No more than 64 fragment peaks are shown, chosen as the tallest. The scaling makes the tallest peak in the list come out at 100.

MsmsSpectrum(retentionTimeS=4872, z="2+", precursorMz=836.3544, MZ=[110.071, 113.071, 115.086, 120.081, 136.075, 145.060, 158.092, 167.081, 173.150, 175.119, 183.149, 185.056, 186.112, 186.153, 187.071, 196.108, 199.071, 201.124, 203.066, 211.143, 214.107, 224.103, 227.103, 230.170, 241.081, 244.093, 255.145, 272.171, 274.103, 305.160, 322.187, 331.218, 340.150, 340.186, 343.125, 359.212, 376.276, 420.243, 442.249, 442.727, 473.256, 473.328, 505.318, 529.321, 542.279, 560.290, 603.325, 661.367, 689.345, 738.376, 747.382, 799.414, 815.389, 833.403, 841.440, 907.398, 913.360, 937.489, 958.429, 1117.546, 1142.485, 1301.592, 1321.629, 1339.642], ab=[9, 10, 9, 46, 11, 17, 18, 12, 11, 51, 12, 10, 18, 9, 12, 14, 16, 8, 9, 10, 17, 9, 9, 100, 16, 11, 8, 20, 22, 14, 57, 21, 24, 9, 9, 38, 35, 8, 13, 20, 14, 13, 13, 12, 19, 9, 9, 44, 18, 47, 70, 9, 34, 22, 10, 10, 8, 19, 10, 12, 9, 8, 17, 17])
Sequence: (tmt)-ENS(ph)FGS(ph)PLEFR (confidence 99%)
PTMs: a TMT 6/10/11-plex tag on the N-terminus, phosphorylation on S3 and phosphorylation on S6 | Chemical formula: C65[13C]4H105N16[15N]O27P2 | Monoisotopic mass: 1670.6946 Da | Neutral mass: 1670.694 Da | Stretches of unproven order: S3-S6, P7-E9
Identified fragments: {"Imm-F": 120.081, "y1-NH3": 158.092, "y1": 175.119, "intact tag": 230.170, "y2-NH3": 305.160, "y2": 322.187, "a1": 331.218, "internal PLE": 340.186, "b1": 359.212, "b2": 473.256, "b3-H3PO4": 542.279, "y5": 661.367, "b4-H3PO4": 689.345, "b6-H3PO4": 913.360}

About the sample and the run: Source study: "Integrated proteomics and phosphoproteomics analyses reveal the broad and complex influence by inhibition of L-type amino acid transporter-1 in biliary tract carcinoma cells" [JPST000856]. The sample analysed here came from Homo sapiens. Recorded for this sample: strain: KKU-055; material: biliary tract cancer cells; extract: IMAC phosphopeptide enrichment. Proteins were cut into peptides with trypsin. Source instrument: Q Exactive.